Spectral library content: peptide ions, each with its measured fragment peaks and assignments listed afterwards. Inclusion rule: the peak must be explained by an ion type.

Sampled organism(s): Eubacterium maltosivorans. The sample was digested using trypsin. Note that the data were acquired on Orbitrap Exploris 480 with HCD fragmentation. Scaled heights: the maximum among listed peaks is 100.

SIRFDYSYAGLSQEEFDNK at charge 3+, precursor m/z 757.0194
129.1024	43 = y1-18
136.0755	100 = imm(Y)
147.1122	25 = y1
261.1556	28 = y2
619.3184	18 = b5
652.2883	19 = y5
781.3345	25 = y6
869.4121	34 = b7
996.4249	56 = y8
1160.5336	53 = b10
1166.5286	35 = y10
How sure: 0.99

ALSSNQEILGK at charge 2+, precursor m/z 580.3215
129.1021	23 = y1-18
147.1126	9 = y1
157.1333	100 = a2
185.1284	34 = b2
204.1343	39 = y2
243.1084	5 = int(NQ)
272.1613	8 = b3
317.2162	22 = y3
430.3035	9 = y4
559.3417	10 = y5
571.3038	14 = p-18(2+)
687.4003	9 = y6
801.4445	15 = y7
888.4796	23 = y8
939.4799	7 = b9-17
975.5093	93 = y9
How sure: 0.99